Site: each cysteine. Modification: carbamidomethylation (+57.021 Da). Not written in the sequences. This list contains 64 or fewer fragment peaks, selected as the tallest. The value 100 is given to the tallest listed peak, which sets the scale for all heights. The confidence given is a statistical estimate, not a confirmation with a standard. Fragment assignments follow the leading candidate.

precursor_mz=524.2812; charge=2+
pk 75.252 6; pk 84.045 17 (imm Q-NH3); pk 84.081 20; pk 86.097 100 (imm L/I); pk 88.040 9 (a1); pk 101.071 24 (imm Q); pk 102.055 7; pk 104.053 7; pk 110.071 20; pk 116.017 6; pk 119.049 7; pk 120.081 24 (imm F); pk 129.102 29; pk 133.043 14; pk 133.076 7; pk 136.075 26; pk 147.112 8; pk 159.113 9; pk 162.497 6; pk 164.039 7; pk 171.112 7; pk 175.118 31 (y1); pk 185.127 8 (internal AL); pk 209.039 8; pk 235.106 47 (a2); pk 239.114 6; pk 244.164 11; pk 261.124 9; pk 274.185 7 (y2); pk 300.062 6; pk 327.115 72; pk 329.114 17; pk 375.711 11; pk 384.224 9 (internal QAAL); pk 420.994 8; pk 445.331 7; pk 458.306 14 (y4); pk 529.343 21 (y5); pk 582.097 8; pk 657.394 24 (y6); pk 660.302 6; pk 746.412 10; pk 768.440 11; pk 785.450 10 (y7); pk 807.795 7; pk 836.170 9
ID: DFQQAALVR
Chance of being right: 99%
Error: -2.9 ppm | Matched intensity: 47% | Organism: Nitrospira moscoviensis

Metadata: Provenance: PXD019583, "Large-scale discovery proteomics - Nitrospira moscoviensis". The sample comes from Nitrospira moscoviensis. Recorded for this sample: run type: fraction series; strain: M-1; genome: NZ_CP011801.1; material: cells; medium: NOB mineral salts medium with nitrite; setting: membrane bioreactor, steady state; extract: soluble protein fraction, high pH reversed-phase fractionated; fraction: high pH fraction 8. Digestion was done with trypsin. Mass spectrometer used: Q Exactive.